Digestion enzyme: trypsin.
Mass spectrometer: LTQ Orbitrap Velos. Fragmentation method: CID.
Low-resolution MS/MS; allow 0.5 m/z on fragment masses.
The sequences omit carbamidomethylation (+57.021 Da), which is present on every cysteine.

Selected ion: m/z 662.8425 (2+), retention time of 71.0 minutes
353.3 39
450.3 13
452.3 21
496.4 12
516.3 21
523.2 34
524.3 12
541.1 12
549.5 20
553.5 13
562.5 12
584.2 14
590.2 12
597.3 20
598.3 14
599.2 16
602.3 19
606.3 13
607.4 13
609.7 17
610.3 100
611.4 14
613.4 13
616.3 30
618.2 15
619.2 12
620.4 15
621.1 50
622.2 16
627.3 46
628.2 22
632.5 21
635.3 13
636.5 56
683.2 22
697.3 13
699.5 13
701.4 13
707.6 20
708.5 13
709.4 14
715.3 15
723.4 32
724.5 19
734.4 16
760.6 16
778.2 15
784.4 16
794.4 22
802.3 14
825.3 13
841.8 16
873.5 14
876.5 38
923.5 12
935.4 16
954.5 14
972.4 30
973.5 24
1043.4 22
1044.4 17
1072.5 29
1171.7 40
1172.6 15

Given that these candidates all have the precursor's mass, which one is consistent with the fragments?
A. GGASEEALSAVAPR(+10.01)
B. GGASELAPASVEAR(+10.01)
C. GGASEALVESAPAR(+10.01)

GGASEEALSAVAPR(+10.01), listed as A.

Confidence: 99%
Fragment ions:
m/z 610.3: y6
m/z 353.3: y3
m/z 523.2: y5
m/z 723.4: y7
m/z 972.4: b11
m/z 1043.4: b12
m/z 794.4: y8
m/z 452.3: y4
m/z 602.3: b7
m/z 724.5: y7 13C
m/z 1044.4: b12 13C
m/z 784.4: b9-H2O
m/z 715.3: b8
m/z 873.5: b10
m/z 611.4: y6 13C
m/z 584.2: b7-H2O
m/z 954.5: b11-H2O
m/z 802.3: b9
m/z 697.3: b8-H2O
m/z 524.3: y5 13C
m/z 923.5: y9